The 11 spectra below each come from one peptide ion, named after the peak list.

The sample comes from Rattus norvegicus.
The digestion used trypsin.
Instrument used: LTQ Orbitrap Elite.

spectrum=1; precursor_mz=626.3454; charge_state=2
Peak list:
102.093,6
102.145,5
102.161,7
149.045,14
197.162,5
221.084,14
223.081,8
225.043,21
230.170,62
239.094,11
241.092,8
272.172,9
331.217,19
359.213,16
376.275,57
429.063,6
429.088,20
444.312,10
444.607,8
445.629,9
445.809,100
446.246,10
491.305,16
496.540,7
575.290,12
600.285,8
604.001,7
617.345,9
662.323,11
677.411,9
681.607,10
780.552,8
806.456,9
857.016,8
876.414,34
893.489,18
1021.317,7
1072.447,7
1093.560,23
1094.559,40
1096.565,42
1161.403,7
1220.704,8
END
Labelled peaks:
- y1 +K(tmt), 376.275
- y2 +D, 491.305
- y4 +SV, 677.411
- y5 +E, 806.456
- y6 +S, 893.489
- b1 +(tmt)-E, 359.213
- b2 +S, 446.246
- b3 +E, 575.290
- b4 +S, 662.323
- b6 +VD, 876.414
- a1, 331.217
- prec-18^2, 617.345
- cleaved tag, 230.170
Suggested sequence: (tmt)-ESESVDK(tmt)
Reliability: near certain, 99%
Calculated mass: 1250.6760 Da | Precursor error: +0.2 ppm | Share of listed intensity explained: 39%

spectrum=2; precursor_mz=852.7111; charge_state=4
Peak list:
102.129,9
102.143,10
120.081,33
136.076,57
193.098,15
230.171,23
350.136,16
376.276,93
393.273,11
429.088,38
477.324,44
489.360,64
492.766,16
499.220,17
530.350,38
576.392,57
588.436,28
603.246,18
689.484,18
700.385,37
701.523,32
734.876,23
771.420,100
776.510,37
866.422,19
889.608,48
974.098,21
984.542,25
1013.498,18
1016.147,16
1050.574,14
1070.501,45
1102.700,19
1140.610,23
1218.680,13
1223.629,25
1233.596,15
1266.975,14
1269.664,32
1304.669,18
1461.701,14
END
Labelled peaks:
- y1 +K(tmt), 376.276
- y2 +L, 489.360
- y3 +V, 588.436
- y4 +L, 701.523
- y13^2, 974.098
- b5, 866.422
- b6 +F, 1013.498
- b7 +G, 1070.501
- b8 +Y, 1233.596
- b10 +EV, 1461.701
- b18^2, 1304.669
- immonium F, 120.081
- immonium Y, 136.076
Suggested sequence: (tmt)-YNEETFGYEVPVK(tmt)EEGDYVLVLK(tmt)
Reliability: very likely, 90%
Calculated mass: 3406.8157 Da | Precursor error: -0.1 ppm | Share of listed intensity explained: 38% | Protein: Malectin (Mlec, Q5FVQ4) | Location: 103-125 | Taxon: Rattus norvegicus

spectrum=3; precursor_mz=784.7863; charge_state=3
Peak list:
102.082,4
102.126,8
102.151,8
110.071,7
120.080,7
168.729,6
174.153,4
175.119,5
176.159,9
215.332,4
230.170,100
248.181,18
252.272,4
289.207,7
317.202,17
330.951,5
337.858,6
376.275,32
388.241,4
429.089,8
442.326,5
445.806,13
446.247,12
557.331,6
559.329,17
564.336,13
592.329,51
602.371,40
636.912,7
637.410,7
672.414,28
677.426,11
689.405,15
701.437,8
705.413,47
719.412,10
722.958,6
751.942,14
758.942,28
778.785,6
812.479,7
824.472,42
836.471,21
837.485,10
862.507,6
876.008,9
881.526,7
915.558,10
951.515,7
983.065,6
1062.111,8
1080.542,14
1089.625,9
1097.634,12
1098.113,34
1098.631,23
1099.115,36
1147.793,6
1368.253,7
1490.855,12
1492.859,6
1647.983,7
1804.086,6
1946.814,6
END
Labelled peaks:
- y1 +K(tmt), 376.275
- y3 +PE, 602.371
- y4 +S, 689.405
- y5 +F, 836.471
- y6 +D, 951.515
- y7 +E, 1080.542
- y8^2 +K(tmt), 719.412
- y10^2 +PI, 824.472
- y13^2 +GFI, 983.065
- b1 +(tmt)-S, 317.202
- b2 +A, 388.241
- b4 +GF, 592.329
- b5 +I, 705.413
- b7 +PI, 915.558
- b8^2 +K(tmt), 636.912
- b9^2 +E, 701.437
- b10^2 +D, 758.942
- b12^2 +FS, 876.008
- a1, 289.207
- a4, 564.336
- prec-18^3, 778.785
- immonium F, 120.080
- cleaved tag, 230.170
- b8^2 iso1, 637.410
Suggested sequence: (tmt)-SAGFIPIK(tmt)EDFSPEK(tmt)
Reliability: near certain, 99%
Calculated mass: 2351.3345 Da | Precursor error: +1.1 ppm | Share of listed intensity explained: 55% | Protein: Microtubule-associated protein 1B (Map1b, P15205) | Location: 1454-1468 | Taxon: Rattus norvegicus

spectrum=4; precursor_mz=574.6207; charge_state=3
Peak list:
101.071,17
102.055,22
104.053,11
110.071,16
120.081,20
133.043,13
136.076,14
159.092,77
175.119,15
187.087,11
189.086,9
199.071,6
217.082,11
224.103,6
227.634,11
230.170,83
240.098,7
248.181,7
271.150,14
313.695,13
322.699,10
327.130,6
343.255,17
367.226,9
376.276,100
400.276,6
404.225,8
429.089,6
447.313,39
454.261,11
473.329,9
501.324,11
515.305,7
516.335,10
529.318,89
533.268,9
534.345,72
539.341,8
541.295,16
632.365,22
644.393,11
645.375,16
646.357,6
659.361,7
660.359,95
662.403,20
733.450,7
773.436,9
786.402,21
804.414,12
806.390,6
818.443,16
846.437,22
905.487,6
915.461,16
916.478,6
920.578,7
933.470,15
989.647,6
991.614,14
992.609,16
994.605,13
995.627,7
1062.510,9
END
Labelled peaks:
- y1 +R, 175.119
- y4 +SAA, 404.225
- y5 +E, 533.268
- y6 +L, 646.357
- y7 +C(cam), 806.390
- b2 +(tmt)-SH, 454.261
- b2^2, 227.634
- b3 +S, 541.295
- b3^2, 271.150
- b6 +IFD, 916.478
- immonium E, 102.055
- immonium H, 110.071
- immonium F, 120.081
- immonium C(cam), 133.043
- cleaved tag, 230.170
Suggested sequence: (tmt)-SHSIFDC(cam)LESAAR
Reliability: very likely, 90%
Calculated mass: 1720.8406 Da | Precursor error: -0.2 ppm | Share of listed intensity explained: 21% | Protein: U5 small nuclear ribonucleoprotein TSSC4 (Tssc4, Q5XIB1) | Location: 90-102 | Taxon: Rattus norvegicus

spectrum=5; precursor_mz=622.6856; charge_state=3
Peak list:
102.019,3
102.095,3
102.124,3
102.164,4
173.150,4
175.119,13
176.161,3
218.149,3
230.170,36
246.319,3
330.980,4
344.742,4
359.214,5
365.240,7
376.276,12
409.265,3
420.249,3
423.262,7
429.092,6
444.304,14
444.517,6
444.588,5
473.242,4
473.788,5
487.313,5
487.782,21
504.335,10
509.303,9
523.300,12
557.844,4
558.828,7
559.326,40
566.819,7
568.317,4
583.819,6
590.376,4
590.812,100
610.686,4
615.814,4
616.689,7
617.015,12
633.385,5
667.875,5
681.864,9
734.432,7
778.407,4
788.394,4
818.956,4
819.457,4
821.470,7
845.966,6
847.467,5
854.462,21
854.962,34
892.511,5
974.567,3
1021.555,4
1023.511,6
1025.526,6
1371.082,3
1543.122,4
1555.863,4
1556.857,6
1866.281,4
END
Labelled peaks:
- y1 +K(tmt), 376.276
- y2 +Q, 504.335
- y3 +E, 633.385
- y4 +T, 734.432
- y5 +S, 821.470
- y6 +A, 892.511
- y7 +E, 1021.555
- b1 +(tmt)-E, 359.214
- b3^2 +K(tmt)E, 423.262
- b4 +E, 974.567
- b4^2, 487.782
- b5^2 +A, 523.300
- b6^2 +S, 566.819
- b8^2 +TE, 681.864
- y2-17, 487.313
- prec-18^3, 616.689
- prec-17^3, 617.015
- cleaved tag, 230.170
Suggested sequence: (tmt)-EK(tmt)EEASTEQK(tmt)
Reliability: near certain, 99%
Calculated mass: 1865.0351 Da | Precursor error: -0.0 ppm | Share of listed intensity explained: 30%

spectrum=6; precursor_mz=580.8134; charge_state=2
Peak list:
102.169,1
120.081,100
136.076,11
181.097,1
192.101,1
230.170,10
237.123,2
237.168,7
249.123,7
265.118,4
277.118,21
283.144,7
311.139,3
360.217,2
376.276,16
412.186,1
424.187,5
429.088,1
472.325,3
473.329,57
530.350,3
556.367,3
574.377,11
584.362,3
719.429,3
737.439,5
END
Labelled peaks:
- y1 +K(tmt), 376.276
- y2 +P, 473.329
- cleaved tag, 230.170
Suggested sequence: (ac)-MSAQDIPK(tmt)
Reliability: very likely, 90%
Calculated mass: 1159.6110 Da | Precursor error: +1.1 ppm | Share of listed intensity explained: 29%

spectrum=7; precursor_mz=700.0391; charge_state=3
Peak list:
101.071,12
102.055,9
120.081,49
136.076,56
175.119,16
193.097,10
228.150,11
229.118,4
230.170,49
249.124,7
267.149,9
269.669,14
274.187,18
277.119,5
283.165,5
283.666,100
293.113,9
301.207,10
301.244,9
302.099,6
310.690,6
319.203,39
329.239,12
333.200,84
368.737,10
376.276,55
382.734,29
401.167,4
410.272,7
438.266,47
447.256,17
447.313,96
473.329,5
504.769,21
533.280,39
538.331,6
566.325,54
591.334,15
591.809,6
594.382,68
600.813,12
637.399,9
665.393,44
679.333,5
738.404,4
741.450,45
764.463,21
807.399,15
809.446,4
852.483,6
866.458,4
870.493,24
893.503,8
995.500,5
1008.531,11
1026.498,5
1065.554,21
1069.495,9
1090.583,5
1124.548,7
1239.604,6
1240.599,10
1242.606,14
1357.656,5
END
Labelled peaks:
- y1 +K(tmt), 376.276
- y2 +A, 447.313
- y3 +F, 594.382
- y4 +F, 741.450
- y5 +E, 870.493
- y7 +GY, 1090.583
- b1 +(tmt)-A, 301.207
- b2 +H, 438.266
- b3 +Q, 566.325
- b3^2, 283.666
- b4 +V, 665.393
- b4^2, 333.200
- b5 +V, 764.463
- b5^2, 382.734
- b6 +E, 893.503
- b6^2, 447.256
- b7 +D, 1008.531
- b7^2, 504.769
- b8 +G, 1065.554
- b8^2, 533.280
- b10 +YE, 1357.656
- b10^2, 679.333
- y5-18, 852.483
- a2, 410.272
- a3, 538.331
- a4, 637.399
- internal-VE, 229.118
- internal-EF-28, 249.124
- internal-EF, 277.119
- internal-YE, 293.113
- internal-EDG, 302.099
- internal-VEDG, 401.167
- immonium Q, 101.071
- immonium E, 102.055
- immonium F, 120.081
- immonium Y, 136.076
- cleaved tag, 230.170
Suggested sequence: (tmt)-AHQVVEDGYEFFAK(tmt)
Reliability: near certain, 99%
Calculated mass: 2097.0937 Da | Precursor error: +0.8 ppm | Share of listed intensity explained: 79%

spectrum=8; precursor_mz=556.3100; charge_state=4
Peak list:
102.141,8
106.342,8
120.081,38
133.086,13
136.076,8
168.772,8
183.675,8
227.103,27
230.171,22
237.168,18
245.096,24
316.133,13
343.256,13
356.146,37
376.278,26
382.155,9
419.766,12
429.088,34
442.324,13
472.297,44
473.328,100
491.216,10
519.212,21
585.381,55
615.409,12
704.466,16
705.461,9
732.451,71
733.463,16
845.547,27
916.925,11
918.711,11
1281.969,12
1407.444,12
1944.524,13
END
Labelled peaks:
- y1 +K(tmt), 376.278
- y2 +P, 473.328
- y2^2, 237.168
- y4 +AA, 615.409
- b1 +(tmt)-L, 343.256
- b2 +E, 472.297
- b3 +L, 585.381
- b4 +F, 732.451
- b5 +L, 845.547
- internal-PE, 227.103
- internal-PM(ox), 245.096
- internal-PM(ox)A, 316.133
- internal-PEE, 356.146
- internal-PEEY, 519.212
- immonium F, 120.081
- immonium Y, 136.076
- cleaved tag, 230.171
Suggested sequence: (tmt)-LELFLPEEYPM(ox)AAPK(tmt)
Reliability: near certain, 99%
Calculated mass: 2221.2110 Da | Precursor error: -0.1 ppm | Share of listed intensity explained: 71%

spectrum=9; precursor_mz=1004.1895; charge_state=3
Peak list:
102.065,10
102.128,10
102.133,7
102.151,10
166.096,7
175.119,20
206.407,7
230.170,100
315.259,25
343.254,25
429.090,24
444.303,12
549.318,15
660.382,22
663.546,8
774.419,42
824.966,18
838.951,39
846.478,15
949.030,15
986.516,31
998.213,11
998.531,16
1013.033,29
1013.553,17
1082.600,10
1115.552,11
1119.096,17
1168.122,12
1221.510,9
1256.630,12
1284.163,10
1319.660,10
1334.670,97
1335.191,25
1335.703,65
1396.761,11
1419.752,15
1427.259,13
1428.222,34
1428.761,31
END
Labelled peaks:
- y1 +R, 175.119
- y4 +LNF, 549.318
- y12, 1334.670
- y13^2 +K(tmt), 846.478
- y16^2 +EGF, 1013.033
- b1 +(tmt)-I, 343.254
- b2 +T, 444.303
- b4 +SE, 660.382
- b5 +N, 774.419
- b7 +PD, 986.516
- b8 +E, 1115.552
- b11^2 +GFK(tmt), 838.951
- a1, 315.259
- prec-17^3, 998.531
- cleaved tag, 230.170
Suggested sequence: (tmt)-ITSENPDEGFK(tmt)PSSGTVQELNFR
Reliability: very likely, 90%
Calculated mass: 3009.5449 Da | Precursor error: +0.6 ppm | Share of listed intensity explained: 54%

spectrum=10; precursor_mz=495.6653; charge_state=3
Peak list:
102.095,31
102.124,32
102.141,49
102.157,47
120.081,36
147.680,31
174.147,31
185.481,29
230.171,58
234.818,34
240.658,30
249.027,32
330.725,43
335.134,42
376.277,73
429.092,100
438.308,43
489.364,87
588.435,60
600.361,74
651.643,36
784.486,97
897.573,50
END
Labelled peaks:
- y1 +K(tmt), 376.277
- y2 +L, 489.364
- y3 +V, 588.435
- b3 +(tmt)-LQE, 600.361
- b5 +LA, 784.486
- b6 +L, 897.573
- cleaved tag, 230.171
Suggested sequence: (tmt)-LQELALVLK(tmt)
Reliability: near certain, 99%
Calculated mass: 1483.9743 Da | Precursor error: -0.2 ppm | Share of listed intensity explained: 44%

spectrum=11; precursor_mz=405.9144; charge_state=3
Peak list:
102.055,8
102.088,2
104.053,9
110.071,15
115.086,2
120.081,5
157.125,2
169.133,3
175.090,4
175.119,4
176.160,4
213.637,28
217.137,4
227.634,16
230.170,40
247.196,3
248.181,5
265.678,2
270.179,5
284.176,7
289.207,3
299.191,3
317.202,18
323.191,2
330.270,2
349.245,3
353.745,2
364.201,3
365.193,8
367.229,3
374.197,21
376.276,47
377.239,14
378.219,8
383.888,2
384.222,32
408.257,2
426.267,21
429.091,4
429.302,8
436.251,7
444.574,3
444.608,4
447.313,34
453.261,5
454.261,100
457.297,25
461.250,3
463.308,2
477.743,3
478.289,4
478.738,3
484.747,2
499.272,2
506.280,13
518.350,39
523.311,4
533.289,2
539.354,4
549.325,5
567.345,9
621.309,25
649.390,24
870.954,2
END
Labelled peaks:
- y1 +K(tmt), 376.276
- y2 +A, 447.313
- y3 +A, 518.350
- y4 +M, 649.390
- y4^3, 217.137
- b1 +(tmt)-S, 317.202
- b2 +H, 454.261
- b2^2, 227.634
- b3 +I, 567.345
- b3^2, 284.176
- y2-18, 429.302
- b2-18, 436.251
- a1, 289.207
- a2, 426.267
- a3, 539.354
- immonium M, 104.053
- immonium H, 110.071
- cleaved tag, 230.170
Suggested sequence: (tmt)-SHIMAAK(tmt)
Reliability: near certain, 99%
Calculated mass: 1214.7211 Da | Precursor error: +0.2 ppm | Share of listed intensity explained: 58% | Protein: T-complex protein 1 subunit epsilon (Cct5, Q68FQ0) | Location: 36-42 | Taxon: Rattus norvegicus